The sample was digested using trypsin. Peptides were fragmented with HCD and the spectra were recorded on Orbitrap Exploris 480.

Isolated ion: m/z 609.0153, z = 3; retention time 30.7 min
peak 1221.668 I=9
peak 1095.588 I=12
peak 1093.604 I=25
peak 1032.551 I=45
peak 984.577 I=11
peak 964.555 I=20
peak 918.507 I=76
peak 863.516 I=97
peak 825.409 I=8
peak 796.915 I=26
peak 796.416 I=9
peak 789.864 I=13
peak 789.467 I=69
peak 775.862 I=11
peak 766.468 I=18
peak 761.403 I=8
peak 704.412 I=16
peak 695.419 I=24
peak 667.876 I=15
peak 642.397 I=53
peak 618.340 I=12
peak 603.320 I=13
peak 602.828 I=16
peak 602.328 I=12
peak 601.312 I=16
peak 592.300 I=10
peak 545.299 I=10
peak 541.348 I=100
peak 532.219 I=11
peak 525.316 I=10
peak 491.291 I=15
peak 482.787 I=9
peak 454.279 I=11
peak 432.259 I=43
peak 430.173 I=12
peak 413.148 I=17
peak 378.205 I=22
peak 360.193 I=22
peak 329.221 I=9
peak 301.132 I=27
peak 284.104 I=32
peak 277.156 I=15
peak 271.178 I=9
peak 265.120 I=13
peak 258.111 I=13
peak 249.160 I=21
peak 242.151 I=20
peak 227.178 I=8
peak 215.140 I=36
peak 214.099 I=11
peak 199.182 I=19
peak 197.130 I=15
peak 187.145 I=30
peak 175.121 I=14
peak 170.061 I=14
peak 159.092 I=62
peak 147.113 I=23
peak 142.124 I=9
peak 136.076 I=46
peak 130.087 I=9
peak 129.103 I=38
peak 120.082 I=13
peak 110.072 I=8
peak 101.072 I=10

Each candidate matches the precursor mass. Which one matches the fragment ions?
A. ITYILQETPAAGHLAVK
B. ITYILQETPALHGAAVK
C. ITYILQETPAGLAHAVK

C

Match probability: 0.99
Peak identities: Q immonium (101.072), H immonium (110.072), y1-H2O+ (129.103), y1-NH3+ (130.087), Y immonium (136.076), y1+ (147.113), a2+ (187.145), b2-H2O+ (197.130), b2+ (215.140), internal AGL (242.151), b3-H2O+ (360.193), b3+ (378.205), y9++ (432.259), y4+ (454.279), y10++ (482.787), b4+ (491.291), y5+ (525.316), y12-H2O++ (602.328), y12-NH3++ (602.828), y13++ (667.876), y7+ (695.419), y8+ (766.468), y9+ (863.516), y10+ (964.555), y11+ (1093.604), y12+ (1221.668)